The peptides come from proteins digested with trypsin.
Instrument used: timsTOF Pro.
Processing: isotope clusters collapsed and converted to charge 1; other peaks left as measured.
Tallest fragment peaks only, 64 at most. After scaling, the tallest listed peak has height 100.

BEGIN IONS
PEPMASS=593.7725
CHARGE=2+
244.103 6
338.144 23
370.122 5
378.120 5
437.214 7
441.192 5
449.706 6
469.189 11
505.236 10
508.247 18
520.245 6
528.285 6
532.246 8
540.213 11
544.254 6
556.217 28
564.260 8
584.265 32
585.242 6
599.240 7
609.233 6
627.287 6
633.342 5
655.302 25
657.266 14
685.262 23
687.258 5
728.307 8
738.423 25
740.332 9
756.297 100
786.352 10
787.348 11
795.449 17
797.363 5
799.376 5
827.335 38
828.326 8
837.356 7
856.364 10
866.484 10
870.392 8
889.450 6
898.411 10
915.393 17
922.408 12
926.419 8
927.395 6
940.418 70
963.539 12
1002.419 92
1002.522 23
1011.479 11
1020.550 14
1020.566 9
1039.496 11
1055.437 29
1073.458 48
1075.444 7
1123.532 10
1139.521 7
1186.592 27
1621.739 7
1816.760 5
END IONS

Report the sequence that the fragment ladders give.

Precursor m/z 593.7725, charge 2+, neutral mass 1185.530 Da.

Take water plus a proton (19.018) as the start and read the y series from the C-terminus:
y 584.265: +565.247 = residues left unassigned
y 655.302: +71.037 = A
y 786.352: +131.050 = M
y 915.393: +129.041 = E
y 1002.419: +87.026 = S
y 1073.458: +71.039 = A
Delta mass, final y ion to intact peptide (MH+): 113.08 = L/I

b ladder (N-terminus first), start = proton (1.007):
b 532.246: +531.239 = residues left unassigned
b 740.332: +208.086 = tentatively A + H, order unknown
b 940.418: +200.086 = tentatively A + E, order unknown
b 1039.496: +99.078 = V
Last b ion to whole peptide (MH+, less water): 129.03 = E

b 740.332 plus y 584.265 differs from the neutral mass plus two protons by 137.05 = H

Combined: LASEMAH{200.086}VE. These steps give only the mass of each gap. L is written for L/I.

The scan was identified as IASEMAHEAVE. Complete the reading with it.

EA accounts for the 200.086 gap (calc. 200.080).
Total: 1185.534 Da calculated, 1185.530 Da from the precursor.

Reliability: 0.99
Annotation: 584.265: y5, 655.302: y6, 786.352: y7, 915.393: y8, 1002.419: y9, 1073.458: y10, 532.246: b5, 740.332: b7, 940.418: b9, 1039.496: b10, 520.245: b10++, 1055.437: y10-H2O, 922.408: b9-H2O, 338.144: int. AHE, 437.214: int. HEAV, 469.189: int. EMAH